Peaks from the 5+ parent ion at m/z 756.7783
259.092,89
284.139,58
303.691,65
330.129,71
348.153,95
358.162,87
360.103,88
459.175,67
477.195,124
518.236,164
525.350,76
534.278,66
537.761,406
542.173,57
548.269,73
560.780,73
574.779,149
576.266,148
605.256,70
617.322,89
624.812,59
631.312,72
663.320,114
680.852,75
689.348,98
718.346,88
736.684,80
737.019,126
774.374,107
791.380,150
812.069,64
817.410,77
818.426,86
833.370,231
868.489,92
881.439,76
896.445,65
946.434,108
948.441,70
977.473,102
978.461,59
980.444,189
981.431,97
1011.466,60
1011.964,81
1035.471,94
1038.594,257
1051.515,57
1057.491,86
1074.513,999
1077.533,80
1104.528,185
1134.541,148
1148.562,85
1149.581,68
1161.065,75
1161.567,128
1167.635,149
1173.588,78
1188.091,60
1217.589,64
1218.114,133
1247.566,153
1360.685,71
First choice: AM[Oxidation]VETGIDFLAAGIGN[Deamidated]IHGPYPANWEGLDLDHLKK
Reliability: 70%
Other possibilities: AM[Oxidation]VETGIDFLAAGIGNIHGPYPAN[Deamidated]WEGLDLDHLKK 5%
Measured neutral mass: 3778.855 Da
Peak annotations (first sequence):
259.092,89 ?
284.139,58 ?
303.691,65 ?
330.129,71 ?
348.153,95 ?
358.162,87 ?
360.103,88 ?
459.175,67 ?
477.195,124 ?
518.236,164 ?
525.350,76 y4
534.278,66 ?
537.761,406 ?
542.173,57 ?
548.269,73 ?
560.780,73 ?
574.779,149 ?
576.266,148 ?
605.256,70 b6
617.322,89 ?
624.812,59 ?
631.312,72 ?
663.320,114 ?
680.852,75 ?
689.348,98 ?
718.346,88 b7
736.684,80 ?
737.019,126 ?
774.374,107 ?
791.380,150 ?
812.069,64 ?
817.410,77 ?
818.426,86 y14++
833.370,231 b8
868.489,92 y7
881.439,76 ?
896.445,65 ?
946.434,108 ?
948.441,70 ?
977.473,102 ?
978.461,59 ?
980.444,189 b9
981.431,97 ?
1011.466,60 ?
1011.964,81 ?
1035.471,94 ?
1038.594,257 y9
1051.515,57 ?
1057.491,86 ?
1074.513,999 ?
1077.533,80 ?
1104.528,185 ?
1134.541,148 ?
1148.562,85 ?
1149.581,68 ?
1161.065,75 ?
1161.567,128 ?
1167.635,149 y10
1173.588,78 ?
1188.091,60 y21++
1217.589,64 b12-H2O
1218.114,133 ?
1247.566,153 ?
1360.685,71 ?

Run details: The sample is from Streptococcus mutans serotype C. Sample conditions: material: cytoplasmic membrane; medium: Terleckyj defined medium; genotype: wild type. Enzyme: trypsin. The mass spectrometer was Q Exactive HF.